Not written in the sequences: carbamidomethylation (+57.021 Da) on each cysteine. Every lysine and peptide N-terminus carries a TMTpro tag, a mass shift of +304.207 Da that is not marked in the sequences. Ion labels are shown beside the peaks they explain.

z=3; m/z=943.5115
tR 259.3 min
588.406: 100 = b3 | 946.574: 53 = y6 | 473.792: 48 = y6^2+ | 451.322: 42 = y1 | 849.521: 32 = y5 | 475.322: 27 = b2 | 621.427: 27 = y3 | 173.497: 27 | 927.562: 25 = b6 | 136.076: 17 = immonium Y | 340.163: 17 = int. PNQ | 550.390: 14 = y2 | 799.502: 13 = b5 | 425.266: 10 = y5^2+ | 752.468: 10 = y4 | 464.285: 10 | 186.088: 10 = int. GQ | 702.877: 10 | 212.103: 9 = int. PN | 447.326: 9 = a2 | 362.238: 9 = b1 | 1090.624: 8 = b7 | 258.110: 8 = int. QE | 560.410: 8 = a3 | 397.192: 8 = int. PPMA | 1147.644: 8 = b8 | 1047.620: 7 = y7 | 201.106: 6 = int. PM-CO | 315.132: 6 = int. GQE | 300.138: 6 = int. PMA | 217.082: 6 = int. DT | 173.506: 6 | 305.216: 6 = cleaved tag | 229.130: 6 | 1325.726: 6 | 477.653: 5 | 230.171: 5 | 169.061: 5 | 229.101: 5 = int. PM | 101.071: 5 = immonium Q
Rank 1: GLLPNQYGQEVYDTPPMAVK, probability 0.99
Elemental formula: C116[13C]14H204N26[15N]4O37S
Intensity explained: 88%
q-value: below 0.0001
Organism: Mus musculus

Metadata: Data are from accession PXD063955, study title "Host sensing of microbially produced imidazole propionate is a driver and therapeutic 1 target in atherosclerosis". The sample comes from Mus musculus. Proteolytic enzyme: trypsin. Spectra from Orbitrap Fusion, fragmentation method HCD.